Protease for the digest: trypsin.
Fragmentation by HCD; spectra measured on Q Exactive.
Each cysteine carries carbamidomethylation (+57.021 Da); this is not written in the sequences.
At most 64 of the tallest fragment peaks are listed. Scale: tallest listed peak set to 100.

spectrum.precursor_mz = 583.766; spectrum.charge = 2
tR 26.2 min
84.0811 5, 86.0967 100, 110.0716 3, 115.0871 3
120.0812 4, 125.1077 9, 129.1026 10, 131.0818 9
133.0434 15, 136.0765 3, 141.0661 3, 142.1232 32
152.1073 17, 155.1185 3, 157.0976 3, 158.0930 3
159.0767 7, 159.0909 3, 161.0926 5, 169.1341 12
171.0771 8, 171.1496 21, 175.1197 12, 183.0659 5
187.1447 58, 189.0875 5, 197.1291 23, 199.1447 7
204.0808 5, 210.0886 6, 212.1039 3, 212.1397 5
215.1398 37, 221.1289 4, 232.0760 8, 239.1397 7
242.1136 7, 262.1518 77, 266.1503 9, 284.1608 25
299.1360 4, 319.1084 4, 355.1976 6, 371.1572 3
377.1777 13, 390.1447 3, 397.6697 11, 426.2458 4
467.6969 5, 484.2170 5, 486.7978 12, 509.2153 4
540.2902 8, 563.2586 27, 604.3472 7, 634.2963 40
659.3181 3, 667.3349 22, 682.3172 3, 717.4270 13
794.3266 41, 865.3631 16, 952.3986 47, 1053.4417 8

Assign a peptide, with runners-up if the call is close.
LTSACAWDSR
Est. probability: 0.99

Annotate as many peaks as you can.
mz,ion
86.0967,imm L/I
131.0818,int. SA-CO
133.0434,imm C(cam)
141.0661,int. SA-H2O
158.0930,y(1)-NH3+
159.0767,int. SA
159.0909,imm W
161.0926,int. TS-CO
171.0771,int. TS-H2O
175.1197,y(1)+
187.1447,a(2)+
189.0875,int. TS
197.1291,b(2)-H2O+
204.0808,int. AC-CO
215.1398,b(2)+
232.0760,int. AC
262.1518,y(2)+
284.1608,b(3)-H2O+
319.1084,int. SAC
355.1976,b(4)-H2O+
377.1777,y(3)+
390.1447,int. SACA
397.6697,y(6)++
467.6969,y(8)-H2O++
563.2586,y(4)+
634.2963,y(5)+
794.3266,y(6)+
865.3631,y(7)+
952.3986,y(8)+
1053.4417,y(9)+

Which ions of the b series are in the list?
b2.

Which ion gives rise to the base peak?
m/z 86.0967 represents imm L/I, namely the immonium ion of leucine or isoleucine.

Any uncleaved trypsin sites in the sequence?
Count: 0.

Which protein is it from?
L-gulonolactone oxidase 5 (GULLO5, O81030, Arabidopsis thaliana), residues 383 to 392; it is shared, with other genes numbering 2.